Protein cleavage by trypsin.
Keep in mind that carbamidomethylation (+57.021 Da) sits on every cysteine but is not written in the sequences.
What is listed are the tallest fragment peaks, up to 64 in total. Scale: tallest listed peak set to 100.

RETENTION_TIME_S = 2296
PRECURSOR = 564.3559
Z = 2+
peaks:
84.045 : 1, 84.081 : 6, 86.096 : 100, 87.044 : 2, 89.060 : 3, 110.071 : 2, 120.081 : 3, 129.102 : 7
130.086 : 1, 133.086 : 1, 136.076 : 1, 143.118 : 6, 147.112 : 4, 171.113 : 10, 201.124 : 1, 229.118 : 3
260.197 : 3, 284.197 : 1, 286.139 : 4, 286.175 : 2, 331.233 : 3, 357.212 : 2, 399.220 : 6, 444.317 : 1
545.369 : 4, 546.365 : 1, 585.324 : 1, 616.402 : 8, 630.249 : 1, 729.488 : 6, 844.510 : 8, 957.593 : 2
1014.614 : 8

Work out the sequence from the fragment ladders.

Charge 2+ and m/z 564.3559 put the neutral mass of the precursor at 1126.697 Da.

y series | from C-terminus | start H2O + H+ (19.018):
y1 147.112: +128.094 = K
y2 260.197: +113.085 = L/I
y3 331.233: +71.036 = A
y4 444.317: +113.084 = L/I
y5 545.369: +101.052 = T
y6 616.402: +71.033 = A
y7 729.488: +113.086 = L/I
y8 844.510: +115.022 = D
y9 957.593: +113.083 = L/I
y10 1014.614: +57.021 = G
MH+ minus the last y ion: 113.09 = L/I

Series: b; read from: N-terminus; start: a proton (1.007):
b2 171.113: +170.106 = a gap that fits A + V, or G + L/I (order open)
b3 284.197: +113.084 = L/I
b4 399.220: +115.023 = D

The spectrum is assigned to IGLDIATLALK, calculated mass 1126.696 Da. The mass differences alone cannot distinguish L from I.

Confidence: secure, 99%
Fragment assignments:
84.081: Imm-K-NH3
86.096: Imm-L/I
129.102: y_1-H2O
130.086: y_1-NH3
143.118: a_2
147.112: y_1
171.113: b_2
201.124: LD-CO internal
229.118: LD internal
260.197: y_2
284.197: b_3
286.139: GLD internal
286.175: IAT internal
331.233: y_3
357.212: ATLA internal
399.220: b_4
444.317: y_4
545.369: y_5
546.365: y_5 iso1
616.402: y_6
729.488: y_7
844.510: y_8
957.593: y_9
1014.614: y_10